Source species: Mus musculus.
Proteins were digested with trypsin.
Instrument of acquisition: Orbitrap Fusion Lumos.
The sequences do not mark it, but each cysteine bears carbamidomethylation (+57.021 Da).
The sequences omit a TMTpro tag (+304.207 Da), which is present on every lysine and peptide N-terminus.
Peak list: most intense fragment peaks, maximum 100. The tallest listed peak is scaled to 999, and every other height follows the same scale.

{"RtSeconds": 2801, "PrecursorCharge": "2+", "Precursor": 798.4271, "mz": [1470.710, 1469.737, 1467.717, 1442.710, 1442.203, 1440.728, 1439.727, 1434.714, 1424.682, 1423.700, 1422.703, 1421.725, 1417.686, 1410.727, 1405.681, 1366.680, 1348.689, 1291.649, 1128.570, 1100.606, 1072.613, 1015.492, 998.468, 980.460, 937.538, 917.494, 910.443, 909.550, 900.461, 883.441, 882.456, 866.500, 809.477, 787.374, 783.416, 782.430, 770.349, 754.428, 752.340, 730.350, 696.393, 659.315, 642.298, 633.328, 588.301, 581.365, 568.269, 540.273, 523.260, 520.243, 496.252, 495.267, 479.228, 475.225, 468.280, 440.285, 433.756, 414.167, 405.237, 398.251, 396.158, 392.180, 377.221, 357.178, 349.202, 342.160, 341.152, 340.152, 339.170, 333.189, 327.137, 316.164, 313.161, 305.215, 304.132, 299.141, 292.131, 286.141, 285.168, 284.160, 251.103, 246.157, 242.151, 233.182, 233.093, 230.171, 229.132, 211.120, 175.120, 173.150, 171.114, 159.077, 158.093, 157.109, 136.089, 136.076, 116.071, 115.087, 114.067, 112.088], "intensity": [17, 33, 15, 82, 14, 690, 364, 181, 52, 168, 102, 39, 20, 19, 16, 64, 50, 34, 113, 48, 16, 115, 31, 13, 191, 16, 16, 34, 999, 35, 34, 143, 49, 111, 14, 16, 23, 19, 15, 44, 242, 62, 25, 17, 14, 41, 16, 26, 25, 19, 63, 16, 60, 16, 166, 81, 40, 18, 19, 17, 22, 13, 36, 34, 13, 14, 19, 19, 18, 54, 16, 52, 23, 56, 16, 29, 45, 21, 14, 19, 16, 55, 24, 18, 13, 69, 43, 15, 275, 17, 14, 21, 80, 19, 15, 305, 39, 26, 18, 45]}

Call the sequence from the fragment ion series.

The precursor's neutral mass is 1594.840 Da, given m/z 798.4271 and charge 2+.

Reading from the C-terminal end, the y series starts at water plus a proton (19.018):
y1 175.120: +156.102 = R
y2 246.157: +71.037 = A
y3 333.189: +87.032 = S
y4 496.252: +163.063 = Y
y5 659.315: +163.063 = Y
y6 730.350: +71.035 = A
y7 787.374: +57.024 = G
y8 900.461: +113.087 = L/I
y9 1015.492: +115.031 = D
y10 1128.570: +113.078 = L/I
Going from the last y ion to the whole peptide (MH+): 467.28 = Y with the terminal +304.21

In the b series, reading runs from the N-terminus and begins at a proton (1.007):
b1 468.280: +467.273 = Y with the terminal +304.21
b2 581.365: +113.085 = L/I
b3 696.393: +115.028 = D
b4 809.477: +113.084 = L/I
b5 866.500: +57.023 = G
b6 937.538: +71.038 = A
b7 1100.606: +163.068 = Y
b ion 1421.725: +321.119 = a gap that this step does not resolve
Subtract the last b ion from the whole peptide (MH+, less water): 156.11 = R

The matching sequence is YLDLGAYYSAR, which has a calculated mass of 1594.832 Da. Caveat: nothing in these steps tells L from I.

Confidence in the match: confident, 99%
Labelled peaks:
- imm R-NH3, 112.088
- imm Y, 136.076
- y1-H2O, 157.109
- y1-NH3, 158.093
- int(SA), 159.077
- int(LG), 171.114
- y1, 175.120
- y2-NH3, 229.132
- int(YS-H2O), 233.093
- int(LGA), 242.151
- y2, 246.157
- int(YS), 251.103
- int(DLG), 286.141
- int(GAY), 292.131
- int(YY-CO), 299.141
- intact tag, 305.215
- y3-NH3, 316.164
- int(YY), 327.137
- y3, 333.189
- int(DLGA), 357.178
- int(YYS-H2O), 396.158
- int(YYS), 414.167
- a1, 440.285
- b1, 468.280
- y4-NH3, 479.228
- y4, 496.252
- b2, 581.365
- y5-NH3, 642.298
- y5, 659.315
- b3, 696.393
- y6, 730.350
- y7-NH3, 770.349
- y7, 787.374
- b4, 809.477
- b5, 866.500
- y8-H2O, 882.456
- y8-NH3, 883.441
- y8, 900.461
- b6, 937.538
- y9-NH3, 998.468
- y9, 1015.492
- b7, 1100.606
- y10, 1128.570
- b10, 1421.725